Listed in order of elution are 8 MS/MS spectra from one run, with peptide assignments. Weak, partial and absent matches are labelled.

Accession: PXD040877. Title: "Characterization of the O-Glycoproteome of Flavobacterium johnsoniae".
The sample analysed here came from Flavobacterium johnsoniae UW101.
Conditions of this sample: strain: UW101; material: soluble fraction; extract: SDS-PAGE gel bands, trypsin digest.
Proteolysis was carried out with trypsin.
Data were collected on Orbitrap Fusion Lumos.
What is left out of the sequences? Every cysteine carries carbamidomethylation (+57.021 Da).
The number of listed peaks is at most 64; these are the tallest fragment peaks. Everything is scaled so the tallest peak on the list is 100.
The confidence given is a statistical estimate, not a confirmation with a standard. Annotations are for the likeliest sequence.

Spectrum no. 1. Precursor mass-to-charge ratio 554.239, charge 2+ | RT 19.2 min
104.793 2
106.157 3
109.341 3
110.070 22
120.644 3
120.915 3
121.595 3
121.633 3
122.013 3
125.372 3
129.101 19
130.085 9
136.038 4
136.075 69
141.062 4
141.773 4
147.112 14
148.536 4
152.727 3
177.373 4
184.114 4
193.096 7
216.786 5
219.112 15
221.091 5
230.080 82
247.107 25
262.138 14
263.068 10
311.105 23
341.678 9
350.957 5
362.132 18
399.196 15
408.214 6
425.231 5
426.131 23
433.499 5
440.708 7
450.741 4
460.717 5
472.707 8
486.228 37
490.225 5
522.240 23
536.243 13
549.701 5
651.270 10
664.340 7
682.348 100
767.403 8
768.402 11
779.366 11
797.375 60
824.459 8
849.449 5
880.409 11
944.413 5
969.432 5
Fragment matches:
147.112 → y1
262.138 → y2
399.196 → y3
486.228 → y4
682.348 → y6
341.678 → y6²⁺
797.375 → y7
944.413 → y8
472.707 → y8²⁺
311.105 → b2
426.131 → b3
129.101 → y1-H2O
130.085 → y1-NH3
664.340 → y6-H2O
779.366 → y7-H2O
880.409 → y8-CH4SO
440.708 → y8-CH4SO²⁺
247.107 → b2-CH4SO
362.132 → b3-CH4SO
522.240 → prec-CH4SO²⁺
263.068 → internal-M(+15.99)D
536.243 → internal-PVSHD
110.070 → H immonium
136.075 → Y immonium
Best candidate: YM(+15.99)DPVSHDK
Probability: 0.99
Matched intensity: 68%; Measured neutral mass: 1106.463 Da

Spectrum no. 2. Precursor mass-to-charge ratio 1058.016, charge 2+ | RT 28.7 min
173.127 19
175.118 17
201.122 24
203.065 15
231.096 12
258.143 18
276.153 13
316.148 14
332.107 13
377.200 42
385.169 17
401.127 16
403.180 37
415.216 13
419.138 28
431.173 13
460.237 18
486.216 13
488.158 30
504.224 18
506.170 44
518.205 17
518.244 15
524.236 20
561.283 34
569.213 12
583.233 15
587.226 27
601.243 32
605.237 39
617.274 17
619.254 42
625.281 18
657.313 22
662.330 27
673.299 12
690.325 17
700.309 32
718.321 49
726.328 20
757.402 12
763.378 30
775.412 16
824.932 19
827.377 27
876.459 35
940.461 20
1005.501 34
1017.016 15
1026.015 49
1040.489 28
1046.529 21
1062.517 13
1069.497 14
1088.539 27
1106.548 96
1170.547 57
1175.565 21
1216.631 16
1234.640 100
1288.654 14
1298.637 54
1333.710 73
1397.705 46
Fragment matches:
276.153 → y2
377.200 → y3
524.236 → y4
625.281 → y5
726.328 → y6
827.377 → y7
940.461 → y8
1069.497 → y9
1170.547 → y10
1298.637 → y11
1397.705 → y12
201.122 → b2
403.180 → b4
504.224 → b5
619.254 → b6
718.321 → b7
1046.529 → b10
1175.565 → b11
1288.654 → b12
258.143 → y2-H2O
460.237 → y4-CH4SO
561.283 → y5-CH4SO
662.330 → y6-CH4SO
763.378 → y7-CH4SO
876.459 → y8-CH4SO
1005.501 → y9-CH4SO
1106.548 → y10-CH4SO
1234.640 → y11-CH4SO
1333.710 → y12-CH4SO
385.169 → b4-H2O
486.216 → b5-H2O
601.243 → b6-H2O
700.309 → b7-H2O
173.127 → a2
690.325 → a7
1026.015 → prec-CH4SO²⁺
316.148 → internal-TDV
332.107 → internal-DTD
415.216 → internal-TDVV
419.138 → internal-SDTD
431.173 → internal-DTDV
Best candidate: LSSDTDVVKTELTTTM(+15.99)TEK
Probability: 0.99
Matched intensity: 74%; Measured neutral mass: 2114.017 Da

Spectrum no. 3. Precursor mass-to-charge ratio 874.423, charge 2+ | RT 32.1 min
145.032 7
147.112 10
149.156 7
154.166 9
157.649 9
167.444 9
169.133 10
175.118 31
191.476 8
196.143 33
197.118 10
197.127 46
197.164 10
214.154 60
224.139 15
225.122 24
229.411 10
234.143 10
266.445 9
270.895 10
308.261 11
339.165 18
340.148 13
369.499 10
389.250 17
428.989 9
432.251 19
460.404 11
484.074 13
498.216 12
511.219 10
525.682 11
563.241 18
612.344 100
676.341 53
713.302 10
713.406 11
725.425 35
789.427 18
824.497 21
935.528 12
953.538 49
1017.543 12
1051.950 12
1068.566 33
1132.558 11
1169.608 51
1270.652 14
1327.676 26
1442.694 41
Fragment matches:
175.118 → y1
432.251 → y4
676.341 → y6
789.427 → y7
1017.543 → y9
1132.558 → y10
612.344 → y6-CH4SO
725.425 → y7-CH4SO
824.497 → y8-CH4SO
953.538 → y9-CH4SO
1068.566 → y10-CH4SO
1169.608 → y11-CH4SO
1270.652 → y12-CH4SO
1327.676 → y13-CH4SO
1442.694 → y14-CH4SO
224.139 → b2-H2O
225.122 → b2-NH3
339.165 → b3-H2O
340.148 → b3-NH3
498.216 → b5-NH3
713.302 → b7-H2O
214.154 → a2
Best candidate: QIDGTTDEVLPM(+15.99)GSIR
Probability: 0.90
Matched intensity: 65%; Measured neutral mass: 1746.831 Da

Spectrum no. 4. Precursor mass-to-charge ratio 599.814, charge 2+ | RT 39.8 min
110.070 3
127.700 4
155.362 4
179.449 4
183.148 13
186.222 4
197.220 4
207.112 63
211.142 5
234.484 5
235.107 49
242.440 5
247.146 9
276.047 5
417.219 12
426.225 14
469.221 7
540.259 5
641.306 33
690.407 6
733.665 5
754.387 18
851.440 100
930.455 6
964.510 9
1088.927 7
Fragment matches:
469.221 → y3
540.259 → y4
641.306 → y5
754.387 → y6
851.440 → y7
426.225 → y7²⁺
235.107 → b2
417.219 → y7-H2O²⁺
207.112 → a2
183.148 → internal-LP-CO
211.142 → internal-LP
Best candidate: SFLPLTAYMR
Probability: 0.99
Matched intensity: 80%; Measured neutral mass: 1197.613 Da

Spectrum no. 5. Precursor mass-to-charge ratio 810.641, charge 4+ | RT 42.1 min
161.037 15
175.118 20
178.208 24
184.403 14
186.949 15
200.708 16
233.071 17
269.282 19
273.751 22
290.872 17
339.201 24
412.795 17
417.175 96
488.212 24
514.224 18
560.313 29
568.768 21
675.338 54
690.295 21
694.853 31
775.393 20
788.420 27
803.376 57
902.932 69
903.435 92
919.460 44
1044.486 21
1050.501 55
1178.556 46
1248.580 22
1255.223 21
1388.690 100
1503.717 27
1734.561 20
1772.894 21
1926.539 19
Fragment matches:
175.118 → y1
560.313 → y5
675.338 → y6
788.420 → y7
919.460 → y8
1050.501 → y9
1178.556 → y10
1388.690 → y12
694.853 → y12²⁺
1503.717 → y13
902.932 → y16²⁺
690.295 → b6-H2O
803.376 → b7-H2O
339.201 → internal-PLQ
417.175 → internal-PGFD
514.224 → internal-PGFDP
903.435 → y16²⁺ M+1
Best candidate: EPASHWITGTQGVAPGFDPLQMMIDEAGKR
Probability: 0.90
Matched intensity: 69%; Measured neutral mass: 3238.535 Da

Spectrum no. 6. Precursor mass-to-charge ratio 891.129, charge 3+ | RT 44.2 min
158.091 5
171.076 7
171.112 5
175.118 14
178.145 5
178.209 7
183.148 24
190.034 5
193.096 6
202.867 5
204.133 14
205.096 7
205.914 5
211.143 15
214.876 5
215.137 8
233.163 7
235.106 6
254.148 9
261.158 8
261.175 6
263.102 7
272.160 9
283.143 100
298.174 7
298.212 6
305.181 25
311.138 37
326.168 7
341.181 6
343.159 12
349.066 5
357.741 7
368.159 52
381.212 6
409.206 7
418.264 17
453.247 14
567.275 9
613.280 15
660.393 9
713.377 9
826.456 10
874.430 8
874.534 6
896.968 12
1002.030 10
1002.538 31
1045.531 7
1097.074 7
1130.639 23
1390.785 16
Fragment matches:
204.133 → y2
305.181 → y3
418.264 → y4
660.393 → y6
1002.538 → y9
1130.639 → y10
1390.785 → y12
896.968 → y16²⁺
1002.030 → y18²⁺
311.138 → b2
368.159 → b3
283.143 → a2
171.112 → internal-GI
183.148 → internal-PI-CO
205.096 → internal-FG
211.143 → internal-PI
215.137 → internal-IT
233.163 → internal-FI-CO
235.106 → internal-DF-CO
254.148 → internal-GIT-H2O
261.158 → internal-FI
263.102 → internal-DF
272.160 → internal-GIT
298.174 → internal-SPI
343.159 → internal-LND
613.280 → internal-PISEAD
Best candidate: YFGITSPISEADFIKLNDIEITGK
Probability: 0.90
Matched intensity: 73%; Measured neutral mass: 2670.365 Da

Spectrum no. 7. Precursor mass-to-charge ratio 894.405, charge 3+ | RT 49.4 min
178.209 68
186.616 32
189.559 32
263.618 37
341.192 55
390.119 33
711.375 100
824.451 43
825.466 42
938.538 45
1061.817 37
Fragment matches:
341.192 → y3
711.375 → y7
824.451 → y8
Best candidate: YAYM(+15.99)DEGWATTFEYLIGIAEHGK
Probability: 0.60
Measured neutral mass: 2680.193 Da

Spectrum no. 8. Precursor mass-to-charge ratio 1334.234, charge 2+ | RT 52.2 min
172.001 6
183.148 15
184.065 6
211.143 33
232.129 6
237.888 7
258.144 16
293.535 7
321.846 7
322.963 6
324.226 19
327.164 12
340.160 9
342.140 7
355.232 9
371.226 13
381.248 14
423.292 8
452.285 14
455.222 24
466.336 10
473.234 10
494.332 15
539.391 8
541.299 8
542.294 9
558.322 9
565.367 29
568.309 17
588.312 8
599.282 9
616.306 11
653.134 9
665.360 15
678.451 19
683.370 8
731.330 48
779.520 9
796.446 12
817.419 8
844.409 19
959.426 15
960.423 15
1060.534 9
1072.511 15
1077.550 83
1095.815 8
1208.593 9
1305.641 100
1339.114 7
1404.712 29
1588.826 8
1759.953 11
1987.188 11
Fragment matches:
1077.550 → y10
1208.593 → y11
1305.641 → y12
1404.712 → y13
1588.826 → y15
473.234 → b5
683.370 → b7
796.446 → b8
1060.534 → y10-NH3
455.222 → b5-H2O
568.309 → b6-H2O
665.360 → b7-H2O
258.144 → internal-SGL
324.226 → internal-LPL
340.160 → internal-PGAN
355.232 → internal-IGLA
381.248 → internal-GLPL
494.332 → internal-PLIGL
565.367 → internal-PLIGLA
616.306 → internal-PGANYL
Best candidate: LSQSGLPLIGLAIVPMPGANYLDISK
Probability: 0.90
Matched intensity: 53%; Measured neutral mass: 2666.453 Da